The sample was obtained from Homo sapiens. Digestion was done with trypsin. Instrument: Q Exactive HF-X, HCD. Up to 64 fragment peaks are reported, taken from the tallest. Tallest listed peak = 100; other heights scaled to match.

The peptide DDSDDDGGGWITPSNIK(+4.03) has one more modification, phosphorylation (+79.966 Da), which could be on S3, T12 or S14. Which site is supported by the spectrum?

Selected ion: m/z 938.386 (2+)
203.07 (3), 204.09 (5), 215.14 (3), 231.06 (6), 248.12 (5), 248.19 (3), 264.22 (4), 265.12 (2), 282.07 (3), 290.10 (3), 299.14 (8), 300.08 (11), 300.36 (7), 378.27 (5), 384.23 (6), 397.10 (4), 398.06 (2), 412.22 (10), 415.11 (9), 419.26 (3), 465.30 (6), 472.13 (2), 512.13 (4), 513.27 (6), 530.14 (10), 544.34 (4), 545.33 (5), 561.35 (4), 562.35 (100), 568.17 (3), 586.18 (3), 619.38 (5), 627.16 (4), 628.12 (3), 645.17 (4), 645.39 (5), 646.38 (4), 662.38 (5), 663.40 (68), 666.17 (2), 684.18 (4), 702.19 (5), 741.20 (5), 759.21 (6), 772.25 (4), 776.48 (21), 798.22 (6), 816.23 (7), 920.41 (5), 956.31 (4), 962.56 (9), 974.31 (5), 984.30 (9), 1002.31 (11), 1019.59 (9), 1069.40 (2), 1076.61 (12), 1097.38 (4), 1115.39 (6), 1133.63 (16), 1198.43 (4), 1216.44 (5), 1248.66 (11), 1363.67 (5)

The residue carrying it is S3: DDS(+79.97)DDDGGGWITPSNIK(+4.03). The site that agrees with y6 at 663.40, y7 at 776.48 and y11 at 1133.63 is S3 and not T12. On the basis of y5 at 562.35, y6 at 663.40 and y7 at 776.48, the site that fits is S3, not S14.

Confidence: confident
Identified fragments: 264.22 -> y2; 378.27 -> y3; 465.30 -> y4; 562.35 -> y5; 663.40 -> y6; 776.48 -> y7; 962.56 -> y8; 1019.59 -> y9; 1076.61 -> y10; 1133.63 -> y11; 1248.66 -> y12; 231.06 -> b2; 398.06 -> b3; 628.12 -> b5; 544.34 -> y5-H2O; 545.33 -> y5-NH3; 645.39 -> y6-H2O; 300.08 -> b3-H3PO4; 415.11 -> b4-H3PO4; 530.14 -> b5-H3PO4; 645.17 -> b6-H3PO4; 702.19 -> b7-H3PO4; 759.21 -> b8-H3PO4; 816.23 -> b9-H3PO4; 1002.31 -> b10-H3PO4; 1115.39 -> b11-H3PO4; 1216.44 -> b12-H3PO4; 203.07 -> a2; 215.14 -> internal-IT; 299.14 -> internal-PSN; 412.22 -> internal-PSNI